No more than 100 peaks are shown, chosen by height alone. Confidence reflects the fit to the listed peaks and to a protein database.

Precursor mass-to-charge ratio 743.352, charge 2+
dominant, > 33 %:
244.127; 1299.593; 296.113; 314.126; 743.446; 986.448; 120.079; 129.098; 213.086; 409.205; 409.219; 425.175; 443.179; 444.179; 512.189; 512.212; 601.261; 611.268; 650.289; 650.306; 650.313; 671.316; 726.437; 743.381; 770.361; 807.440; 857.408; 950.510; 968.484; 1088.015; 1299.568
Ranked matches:
1) VSPDTESVFDDKF | high
Molecular formula: C66H96N14O25
Explained intensity: 28%
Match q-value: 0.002
Protein's organism: Chlamydomonas reinhardtii
Neutral mass: 1484.689 Da
Termini: one end was not made by the enzyme
Matched peaks:
Imm-F 120.079
y3 409.205
PDTE internal 443.179
b6-H2O 611.268
y11²⁺ 650.289
y5 671.316
y6 770.361
y7 857.408
y8 986.448
y11 1299.568

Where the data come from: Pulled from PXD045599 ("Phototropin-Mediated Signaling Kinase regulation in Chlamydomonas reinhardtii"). The sample originates from Chlamydomonas reinhardtii. Digest: trypsin. The mass spectrometer was TripleTOF 5600.